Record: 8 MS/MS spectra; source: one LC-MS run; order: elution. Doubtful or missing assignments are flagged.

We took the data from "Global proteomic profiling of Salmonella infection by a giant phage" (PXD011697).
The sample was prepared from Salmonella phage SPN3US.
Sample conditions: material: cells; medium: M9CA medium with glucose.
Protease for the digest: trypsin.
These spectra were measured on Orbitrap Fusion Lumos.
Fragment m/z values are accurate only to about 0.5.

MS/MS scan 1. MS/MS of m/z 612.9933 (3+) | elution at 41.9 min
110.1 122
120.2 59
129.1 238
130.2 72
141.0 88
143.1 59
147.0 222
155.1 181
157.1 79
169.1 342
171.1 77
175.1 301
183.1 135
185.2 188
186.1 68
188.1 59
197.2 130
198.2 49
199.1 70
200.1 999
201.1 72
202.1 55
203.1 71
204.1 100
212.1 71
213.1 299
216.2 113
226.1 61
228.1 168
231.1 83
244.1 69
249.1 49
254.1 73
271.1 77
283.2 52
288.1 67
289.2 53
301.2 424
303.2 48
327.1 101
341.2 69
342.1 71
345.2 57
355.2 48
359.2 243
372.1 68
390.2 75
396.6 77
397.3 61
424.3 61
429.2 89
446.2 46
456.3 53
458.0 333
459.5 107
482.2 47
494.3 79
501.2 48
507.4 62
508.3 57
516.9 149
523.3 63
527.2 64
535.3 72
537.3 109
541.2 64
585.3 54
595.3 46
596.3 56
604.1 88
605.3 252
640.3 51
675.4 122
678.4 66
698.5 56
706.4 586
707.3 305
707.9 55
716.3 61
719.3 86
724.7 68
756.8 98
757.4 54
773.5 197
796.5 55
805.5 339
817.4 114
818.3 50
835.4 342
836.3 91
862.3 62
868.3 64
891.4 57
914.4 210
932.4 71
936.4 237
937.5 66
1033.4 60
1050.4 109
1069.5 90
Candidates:
#1 NIPVGSTVHNVE[+14.0157]M[+15.9949]KPGK [good, 90%]
Marked peaks: 200.1 -> a2, 301.2 -> y3, 805.5 -> y15^2, 129.1 -> y1-H2O, 147.0 -> y1, 228.1 -> b2, 110.1 -> imm H, 817.4 -> b15^2, 537.3 -> y15^3, 204.1 -> y2, 756.8 -> y14^2, 1069.5 -> y9, 429.2 -> y4, 719.3 -> y6, 535.3 -> y9^2, 932.4 -> y8, 424.3 -> b4

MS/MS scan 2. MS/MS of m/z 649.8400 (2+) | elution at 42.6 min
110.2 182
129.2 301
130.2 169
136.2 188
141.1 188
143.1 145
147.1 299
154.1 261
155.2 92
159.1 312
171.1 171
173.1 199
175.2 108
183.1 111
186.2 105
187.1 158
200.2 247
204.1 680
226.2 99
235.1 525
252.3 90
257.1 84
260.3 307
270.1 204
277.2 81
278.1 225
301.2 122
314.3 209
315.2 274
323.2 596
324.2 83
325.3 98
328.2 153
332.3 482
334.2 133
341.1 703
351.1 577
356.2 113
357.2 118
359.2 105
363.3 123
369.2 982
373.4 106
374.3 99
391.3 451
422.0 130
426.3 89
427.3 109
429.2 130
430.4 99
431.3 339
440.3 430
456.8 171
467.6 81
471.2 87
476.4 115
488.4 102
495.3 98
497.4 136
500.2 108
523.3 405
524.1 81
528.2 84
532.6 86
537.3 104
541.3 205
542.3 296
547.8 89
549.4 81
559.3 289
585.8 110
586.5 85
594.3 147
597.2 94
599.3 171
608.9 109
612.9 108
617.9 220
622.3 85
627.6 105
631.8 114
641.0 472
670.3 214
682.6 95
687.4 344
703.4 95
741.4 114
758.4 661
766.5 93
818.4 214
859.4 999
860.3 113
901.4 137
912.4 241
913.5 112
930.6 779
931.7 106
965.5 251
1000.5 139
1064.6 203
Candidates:
#1 EAS[-18.0106]VATAQQVQGK [tentative, 45%]
#2 E[-18.0106]ASVATAQQVQGK [tentative, 40%]
Marked peaks (first sequence): 859.4 -> y8, 369.2 -> b4, 930.6 -> y9, 204.1 -> y2, 758.4 -> y7, 351.1 -> b4-H2O, 332.3 -> y3, 641.0 -> p-H2O^2, 440.3 -> b5, 523.3 -> b6-H2O, 687.4 -> y6, 431.3 -> y4, 147.1 -> y1, 542.3 -> y5-NH3, 559.3 -> y5, 541.3 -> b6, 270.1 -> b3, 173.1 -> a2, 187.1 -> y2-NH3, 594.3 -> b7-H2O, 741.4 -> y7-NH3, 860.3 -> y8 13C, 183.1 -> b2-H2O, 931.7 -> y9 13C, 186.2 -> y2-H2O, 524.1 -> b6-H2O 13C

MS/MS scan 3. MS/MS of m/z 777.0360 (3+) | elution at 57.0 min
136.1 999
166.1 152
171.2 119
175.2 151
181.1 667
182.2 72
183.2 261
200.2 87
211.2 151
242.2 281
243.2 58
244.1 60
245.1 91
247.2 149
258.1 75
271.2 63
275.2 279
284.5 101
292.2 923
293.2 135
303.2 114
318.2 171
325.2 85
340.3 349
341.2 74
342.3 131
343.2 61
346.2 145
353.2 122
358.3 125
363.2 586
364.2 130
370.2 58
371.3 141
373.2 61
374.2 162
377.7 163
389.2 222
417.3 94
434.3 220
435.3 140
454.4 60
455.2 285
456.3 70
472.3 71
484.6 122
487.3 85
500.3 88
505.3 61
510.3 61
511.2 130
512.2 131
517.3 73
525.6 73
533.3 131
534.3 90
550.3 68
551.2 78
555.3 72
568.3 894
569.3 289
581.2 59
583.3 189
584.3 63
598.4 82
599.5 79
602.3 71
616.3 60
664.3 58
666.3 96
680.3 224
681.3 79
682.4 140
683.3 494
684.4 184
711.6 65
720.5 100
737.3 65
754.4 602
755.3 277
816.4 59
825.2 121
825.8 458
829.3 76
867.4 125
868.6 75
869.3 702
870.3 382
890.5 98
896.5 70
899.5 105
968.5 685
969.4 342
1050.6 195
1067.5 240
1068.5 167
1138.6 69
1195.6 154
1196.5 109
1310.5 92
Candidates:
#1 YQAAVM[+15.9949]PLEDGAVVDAN[+0.9840]GHAQR [firm, 98%]
Marked peaks: 136.1 -> imm Y, 292.2 -> b2, 568.3 -> y5, 869.3 -> y8, 968.5 -> y9, 754.4 -> y7, 363.2 -> b3, 683.3 -> y6, 825.8 -> y16^2, 870.3 -> y8 13C, 969.4 -> y9 13C, 569.3 -> y5 13C, 755.3 -> y7 13C, 1067.5 -> y10, 680.3 -> b6, 434.3 -> b4, 684.4 -> y6 13C, 1068.5 -> y10 13C, 377.7 -> y7^2, 374.2 -> y3, 1195.6 -> y12, 175.2 -> y1, 346.2 -> b3-NH3, 533.3 -> b5, 342.3 -> y6^2, 364.2 -> b3 13C, 511.2 -> y4, 303.2 -> y2, 1196.5 -> y12 13C, 720.5 -> y14^2, 890.5 -> b8, 666.3 -> y6-NH3, 1310.5 -> y13, 598.4 -> y12^2, 1138.6 -> y11, 550.3 -> y5-H2O, 737.3 -> y7-NH3, 505.3 -> a5, 816.4 -> y16-H2O^2

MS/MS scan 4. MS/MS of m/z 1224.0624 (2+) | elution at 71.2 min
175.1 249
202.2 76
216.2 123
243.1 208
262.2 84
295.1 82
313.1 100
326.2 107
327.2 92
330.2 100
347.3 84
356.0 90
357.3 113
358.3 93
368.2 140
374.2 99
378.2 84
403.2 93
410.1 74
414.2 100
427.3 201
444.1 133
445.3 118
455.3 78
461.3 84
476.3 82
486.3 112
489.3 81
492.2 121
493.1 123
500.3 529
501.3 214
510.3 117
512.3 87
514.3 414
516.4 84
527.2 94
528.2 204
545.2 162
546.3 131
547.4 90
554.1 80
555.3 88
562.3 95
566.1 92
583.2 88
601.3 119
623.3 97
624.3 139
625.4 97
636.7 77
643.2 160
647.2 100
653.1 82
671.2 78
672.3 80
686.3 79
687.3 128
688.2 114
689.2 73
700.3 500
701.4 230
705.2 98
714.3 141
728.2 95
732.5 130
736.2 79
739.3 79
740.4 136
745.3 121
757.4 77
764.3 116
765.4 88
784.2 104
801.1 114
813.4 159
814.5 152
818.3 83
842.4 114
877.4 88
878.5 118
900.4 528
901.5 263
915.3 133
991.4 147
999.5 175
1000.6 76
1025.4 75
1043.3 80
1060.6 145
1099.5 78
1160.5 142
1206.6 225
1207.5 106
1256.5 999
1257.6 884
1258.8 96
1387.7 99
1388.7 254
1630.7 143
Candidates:
#1 SNQNTC[+57.0215]INQMPC[+57.0215]VSLGE[+14.0157]PVER [fair, 70%]
#2 SNQNTC[+57.0215]INQMPC[+57.0215]VSLGEPVE[+14.0157]R [speculative, 15%]
#3 other [speculative, 15%]
Marked peaks (first sequence): 1256.5 -> y11, 1257.6 -> y11 13C, 500.3 -> y4, 900.4 -> y8, 700.3 -> y6, 901.5 -> y8 13C, 175.1 -> y1, 701.4 -> y6 13C, 501.3 -> y4 13C, 528.2 -> b5-NH3, 999.5 -> y9, 545.2 -> b5, 643.2 -> y5, 813.4 -> y7, 1060.6 -> b9, 915.3 -> b8-NH3, 444.1 -> b4, 687.3 -> b6-H2O, 313.1 -> b3-NH3, 330.2 -> b3, 1387.7 -> y12, 705.2 -> b6, 527.2 -> b5-H2O, 403.2 -> y3, 818.3 -> b7, 1043.3 -> b9-NH3, 1000.6 -> y9 13C, 202.2 -> b2

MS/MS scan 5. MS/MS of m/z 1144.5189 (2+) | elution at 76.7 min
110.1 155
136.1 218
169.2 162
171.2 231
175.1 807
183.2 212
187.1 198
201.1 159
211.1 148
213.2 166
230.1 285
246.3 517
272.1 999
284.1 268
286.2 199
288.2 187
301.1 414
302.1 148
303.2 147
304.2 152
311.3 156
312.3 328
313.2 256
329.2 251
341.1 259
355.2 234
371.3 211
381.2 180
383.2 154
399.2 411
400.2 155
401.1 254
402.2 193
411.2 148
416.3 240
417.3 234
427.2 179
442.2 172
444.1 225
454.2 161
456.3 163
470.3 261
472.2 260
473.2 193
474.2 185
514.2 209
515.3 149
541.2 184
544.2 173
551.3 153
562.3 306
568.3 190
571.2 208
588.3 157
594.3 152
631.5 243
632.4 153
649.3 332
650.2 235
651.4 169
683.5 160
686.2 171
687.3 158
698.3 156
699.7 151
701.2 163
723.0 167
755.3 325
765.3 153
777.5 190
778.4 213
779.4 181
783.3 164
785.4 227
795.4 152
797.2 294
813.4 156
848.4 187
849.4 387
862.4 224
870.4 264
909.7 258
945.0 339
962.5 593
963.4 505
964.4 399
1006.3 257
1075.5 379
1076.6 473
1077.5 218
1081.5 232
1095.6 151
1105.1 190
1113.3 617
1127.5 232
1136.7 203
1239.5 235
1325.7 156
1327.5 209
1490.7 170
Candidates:
#1 LGDN[+0.9840]ANDVYSYLNAQSYSHR [tentative, 55%]
#2 LGDNAN[+0.9840]DVYSYLNAQSYSHR [tentative, 40%]
Marked peaks (first sequence): 175.1 -> y1, 962.5 -> y8, 399.2 -> y3, 1075.5 -> y9, 649.3 -> y5, 312.3 -> y2, 562.3 -> y4, 472.2 -> b5, 401.1 -> b4, 171.2 -> b2, 444.1 -> a5, 136.1 -> imm Y, 286.2 -> b3, 568.3 -> b6-H2O, 777.5 -> y6, 848.4 -> y7, 783.3 -> b8-NH3, 701.2 -> b7, 454.2 -> b5-H2O, 1325.7 -> y11, 400.2 -> y3 13C, 110.1 -> imm H, 383.2 -> b4-H2O

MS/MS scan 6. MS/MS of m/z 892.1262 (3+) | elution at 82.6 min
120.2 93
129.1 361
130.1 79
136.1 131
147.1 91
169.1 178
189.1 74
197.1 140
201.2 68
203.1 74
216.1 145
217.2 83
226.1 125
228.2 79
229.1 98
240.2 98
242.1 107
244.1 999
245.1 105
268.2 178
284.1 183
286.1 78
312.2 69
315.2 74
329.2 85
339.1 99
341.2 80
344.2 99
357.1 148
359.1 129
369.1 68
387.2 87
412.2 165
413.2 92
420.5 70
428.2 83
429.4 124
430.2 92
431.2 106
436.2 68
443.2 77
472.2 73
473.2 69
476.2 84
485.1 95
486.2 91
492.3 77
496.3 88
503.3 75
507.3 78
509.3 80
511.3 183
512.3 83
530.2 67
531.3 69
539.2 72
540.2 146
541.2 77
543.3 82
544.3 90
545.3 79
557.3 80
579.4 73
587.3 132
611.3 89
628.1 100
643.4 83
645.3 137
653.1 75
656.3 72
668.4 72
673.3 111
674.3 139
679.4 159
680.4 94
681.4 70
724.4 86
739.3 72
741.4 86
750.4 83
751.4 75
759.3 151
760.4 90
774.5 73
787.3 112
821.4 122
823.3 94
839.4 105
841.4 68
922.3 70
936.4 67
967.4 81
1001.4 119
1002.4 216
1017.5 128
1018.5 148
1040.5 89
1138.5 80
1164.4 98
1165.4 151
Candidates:
#1 STLKPEGQQALDQLYSQLSN[+0.9840]LDPK [good, 95%]
Marked peaks: 244.1 -> y2, 129.1 -> y1-H2O, 1002.4 -> y9, 284.1 -> b3-H2O, 1165.4 -> y10, 357.1 -> b7^2, 674.3 -> y6, 587.3 -> y5, 136.1 -> imm Y, 359.1 -> y3, 226.1 -> y2-H2O, 787.3 -> y7, 147.1 -> y1, 1040.5 -> b10, 341.2 -> y3-H2O, 509.3 -> b5-H2O, 189.1 -> b2, 472.2 -> y4, 841.4 -> b8

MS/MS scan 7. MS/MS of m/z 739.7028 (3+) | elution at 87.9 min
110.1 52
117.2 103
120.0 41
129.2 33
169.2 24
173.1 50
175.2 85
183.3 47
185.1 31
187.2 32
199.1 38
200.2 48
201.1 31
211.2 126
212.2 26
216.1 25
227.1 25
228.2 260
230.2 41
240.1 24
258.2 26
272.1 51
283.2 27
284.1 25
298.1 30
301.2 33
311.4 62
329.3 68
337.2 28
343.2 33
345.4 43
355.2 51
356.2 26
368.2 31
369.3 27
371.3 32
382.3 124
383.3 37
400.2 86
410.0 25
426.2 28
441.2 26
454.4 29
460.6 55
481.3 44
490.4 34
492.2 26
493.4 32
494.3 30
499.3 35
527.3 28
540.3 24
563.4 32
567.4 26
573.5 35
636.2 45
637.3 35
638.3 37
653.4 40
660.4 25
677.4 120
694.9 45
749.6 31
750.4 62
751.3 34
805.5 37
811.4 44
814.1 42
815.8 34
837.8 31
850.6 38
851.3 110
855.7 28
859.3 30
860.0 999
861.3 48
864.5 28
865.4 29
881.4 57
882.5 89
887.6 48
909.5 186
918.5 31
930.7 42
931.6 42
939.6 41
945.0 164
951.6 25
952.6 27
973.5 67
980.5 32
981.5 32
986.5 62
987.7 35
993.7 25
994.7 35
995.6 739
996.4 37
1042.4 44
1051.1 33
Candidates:
#1 VQTAVPGTSTVSQFDNAFGIR and a sodium ion in place of a proton (+21.982 Da), position not fixed by the fragments [good, 90%]
Marked peaks: 860.0 -> y16^2, 995.6 -> y19^2, 228.2 -> b2, 909.5 -> y17^2, 945.0 -> y18^2, 211.2 -> b2-NH3, 382.3 -> b4-H2O, 677.4 -> y6, 851.3 -> y16-H2O^2 or y16-NH3^2, 400.2 -> b4, 175.2 -> y1, 329.3 -> b3, 120.0 -> imm F, 653.4 -> b7, 499.3 -> b5, 301.2 -> a3, 563.4 -> y5

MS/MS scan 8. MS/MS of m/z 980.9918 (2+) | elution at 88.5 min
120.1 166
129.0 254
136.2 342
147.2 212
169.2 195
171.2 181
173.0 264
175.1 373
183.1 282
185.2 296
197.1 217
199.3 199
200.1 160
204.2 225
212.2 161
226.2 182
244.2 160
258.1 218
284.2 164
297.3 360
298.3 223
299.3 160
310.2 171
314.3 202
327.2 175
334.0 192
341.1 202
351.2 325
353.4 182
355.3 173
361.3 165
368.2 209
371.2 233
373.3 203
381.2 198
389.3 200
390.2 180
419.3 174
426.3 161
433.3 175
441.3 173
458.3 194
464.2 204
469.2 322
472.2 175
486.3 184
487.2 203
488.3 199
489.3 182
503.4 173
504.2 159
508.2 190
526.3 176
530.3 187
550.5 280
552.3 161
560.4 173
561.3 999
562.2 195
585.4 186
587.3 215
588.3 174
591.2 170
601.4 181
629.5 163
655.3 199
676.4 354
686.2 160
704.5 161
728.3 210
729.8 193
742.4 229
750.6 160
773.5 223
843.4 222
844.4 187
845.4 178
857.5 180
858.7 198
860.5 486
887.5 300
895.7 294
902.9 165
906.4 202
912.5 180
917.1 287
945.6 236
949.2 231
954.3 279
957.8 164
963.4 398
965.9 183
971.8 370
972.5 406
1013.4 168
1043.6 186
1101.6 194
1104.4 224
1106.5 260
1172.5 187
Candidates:
#1 APQATGESLDMAIN[+0.9840]PIFGK [firm, 99%]
Marked peaks: 561.3 -> y5, 860.5 -> y8, 971.8 -> p-H2O^2, 297.3 -> b3, 676.4 -> y6, 351.2 -> y3, 469.2 -> b5, 1106.5 -> y10, 129.0 -> y1-H2O, 945.6 -> y18^2, 742.4 -> b8, 204.2 -> y2, 843.4 -> y8-NH3, 147.2 -> y1, 368.2 -> b4, 464.2 -> y4, 655.3 -> b7, 562.2 -> y5 13C, 169.2 -> b2, 508.2 -> b6-H2O, 1172.5 -> b12, 526.3 -> b6, 441.3 -> a5, 120.1 -> imm F